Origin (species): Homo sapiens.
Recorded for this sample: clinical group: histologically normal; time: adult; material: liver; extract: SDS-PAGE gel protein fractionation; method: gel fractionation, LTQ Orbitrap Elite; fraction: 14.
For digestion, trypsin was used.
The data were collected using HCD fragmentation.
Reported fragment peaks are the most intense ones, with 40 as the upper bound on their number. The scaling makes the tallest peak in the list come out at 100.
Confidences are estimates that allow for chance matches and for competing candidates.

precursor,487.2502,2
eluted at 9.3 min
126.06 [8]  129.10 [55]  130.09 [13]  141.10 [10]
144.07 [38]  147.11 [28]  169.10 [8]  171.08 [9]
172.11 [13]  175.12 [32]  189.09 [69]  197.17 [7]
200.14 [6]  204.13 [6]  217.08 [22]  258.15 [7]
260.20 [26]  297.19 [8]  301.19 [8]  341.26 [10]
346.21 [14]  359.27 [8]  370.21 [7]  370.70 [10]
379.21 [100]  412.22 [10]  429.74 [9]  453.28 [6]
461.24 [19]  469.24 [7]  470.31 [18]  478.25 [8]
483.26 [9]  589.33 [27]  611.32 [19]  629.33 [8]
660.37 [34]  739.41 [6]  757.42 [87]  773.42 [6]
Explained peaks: 129.10 y1-H2O; 130.09 y1-NH3; 141.10 int(PA-CO); 147.11 y1; 169.10 int(PA); 189.09 a2; 200.14 int(AK); 217.08 b2; 258.15 y2-NH3; 297.19 int(PAK); 346.21 y3; 370.70 y7-NH3++; 379.21 y7++; 412.22 int(PAKN[+0.9840]); 429.74 y8++; 461.24 y4; 478.25 precursor-H2O++; 483.26 int(PAKN[+0.9840]A); 589.33 y5; 611.32 int(PAKN[+0.9840]AQ); 660.37 y6; 757.42 y7
Interpretation: DTPAKN[+0.9840]AQK, 95%
Matched intensity: 72%
Bonds covered: 7 of 8
Source protein: Nucleophosmin (NPM1, P06748)
Position in protein: 198-206
Order not shown by the fragments: A7-Q8